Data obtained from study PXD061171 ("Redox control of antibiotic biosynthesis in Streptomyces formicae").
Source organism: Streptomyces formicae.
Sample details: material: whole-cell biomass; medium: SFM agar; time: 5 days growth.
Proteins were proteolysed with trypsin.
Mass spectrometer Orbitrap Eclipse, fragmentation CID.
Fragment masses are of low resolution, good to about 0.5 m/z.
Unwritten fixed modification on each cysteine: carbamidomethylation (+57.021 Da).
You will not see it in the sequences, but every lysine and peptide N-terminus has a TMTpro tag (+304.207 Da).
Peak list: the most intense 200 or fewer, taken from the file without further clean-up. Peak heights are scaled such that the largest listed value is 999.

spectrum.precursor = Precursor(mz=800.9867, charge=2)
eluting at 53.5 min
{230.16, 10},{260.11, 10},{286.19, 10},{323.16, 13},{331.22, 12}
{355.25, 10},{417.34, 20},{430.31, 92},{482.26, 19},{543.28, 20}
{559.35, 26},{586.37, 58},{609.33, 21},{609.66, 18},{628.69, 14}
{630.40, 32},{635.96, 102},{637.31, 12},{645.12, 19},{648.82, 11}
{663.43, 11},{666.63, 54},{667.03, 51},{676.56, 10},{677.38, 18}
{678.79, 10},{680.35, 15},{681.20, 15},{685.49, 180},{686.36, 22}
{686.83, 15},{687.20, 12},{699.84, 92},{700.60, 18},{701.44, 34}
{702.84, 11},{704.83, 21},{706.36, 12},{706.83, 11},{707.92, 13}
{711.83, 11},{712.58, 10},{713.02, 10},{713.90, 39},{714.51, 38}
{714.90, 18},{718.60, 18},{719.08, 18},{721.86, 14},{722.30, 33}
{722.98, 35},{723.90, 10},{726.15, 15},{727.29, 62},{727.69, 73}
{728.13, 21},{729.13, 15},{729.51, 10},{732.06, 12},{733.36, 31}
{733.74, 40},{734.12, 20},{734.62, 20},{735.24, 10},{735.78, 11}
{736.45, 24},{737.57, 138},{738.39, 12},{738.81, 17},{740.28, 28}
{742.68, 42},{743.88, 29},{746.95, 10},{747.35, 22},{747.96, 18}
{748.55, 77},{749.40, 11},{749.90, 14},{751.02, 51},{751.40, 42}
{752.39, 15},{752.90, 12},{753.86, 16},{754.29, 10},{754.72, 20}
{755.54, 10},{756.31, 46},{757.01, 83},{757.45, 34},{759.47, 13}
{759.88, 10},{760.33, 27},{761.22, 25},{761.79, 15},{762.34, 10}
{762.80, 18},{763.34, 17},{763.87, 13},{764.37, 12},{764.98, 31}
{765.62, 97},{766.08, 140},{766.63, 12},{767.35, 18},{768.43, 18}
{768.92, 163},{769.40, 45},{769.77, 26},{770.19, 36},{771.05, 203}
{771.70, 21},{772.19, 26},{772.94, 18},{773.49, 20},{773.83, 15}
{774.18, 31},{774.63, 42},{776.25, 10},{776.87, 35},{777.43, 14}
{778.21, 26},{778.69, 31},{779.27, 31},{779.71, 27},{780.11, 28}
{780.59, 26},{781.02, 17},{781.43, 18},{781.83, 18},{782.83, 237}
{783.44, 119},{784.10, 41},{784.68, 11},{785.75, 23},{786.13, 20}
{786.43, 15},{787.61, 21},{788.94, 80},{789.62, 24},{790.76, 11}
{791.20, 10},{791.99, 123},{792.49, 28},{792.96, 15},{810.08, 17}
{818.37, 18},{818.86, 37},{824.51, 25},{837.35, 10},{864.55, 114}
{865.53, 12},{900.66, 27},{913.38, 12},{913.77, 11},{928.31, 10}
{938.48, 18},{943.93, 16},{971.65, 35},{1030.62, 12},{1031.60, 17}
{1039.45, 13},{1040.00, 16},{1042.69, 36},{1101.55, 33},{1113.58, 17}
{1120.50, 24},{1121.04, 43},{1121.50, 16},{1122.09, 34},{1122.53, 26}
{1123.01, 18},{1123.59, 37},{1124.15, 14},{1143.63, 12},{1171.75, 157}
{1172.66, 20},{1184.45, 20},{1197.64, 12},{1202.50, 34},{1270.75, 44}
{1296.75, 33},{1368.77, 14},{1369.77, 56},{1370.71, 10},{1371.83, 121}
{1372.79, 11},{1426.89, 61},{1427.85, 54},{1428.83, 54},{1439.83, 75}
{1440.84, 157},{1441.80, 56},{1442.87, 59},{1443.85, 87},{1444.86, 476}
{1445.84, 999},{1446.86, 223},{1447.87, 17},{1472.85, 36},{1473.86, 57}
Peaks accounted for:
| m/z | ion |
|---|---|
| 430.31 | y4 |
| 559.35 | y5 |
| 630.40 | y6 |
| 701.44 | y7 |
| 864.55 | y8 |
| 737.57 | b1 |
| 900.66 | b2 |
| 971.65 | b3 |
| 1042.69 | b4 |
| 1171.75 | b5 |
| 1270.75 | b6 |
| 635.96 | b6^2 |
| 1369.77 | b7 |
| 685.49 | b7^2 |
| 1426.89 | b8 |
| 791.99 | parent-H2O^2 |
| 738.39 | b1 13C |
| 865.53 | y8 13C |
| 1172.66 | b5 13C |
| 1370.71 | b7 13C |
| 1427.85 | b8 13C |
Leading candidate: KYAAEVVGR, probability 99%
PTMs: only the fixed ones; Calculated monoisotopic mass: 1599.9594 Da; Precursor mass error: -0.3 ppm; Intensity explained: 16%; Cleavages seen: 8 of 8; Residues whose order the peaks leave open: none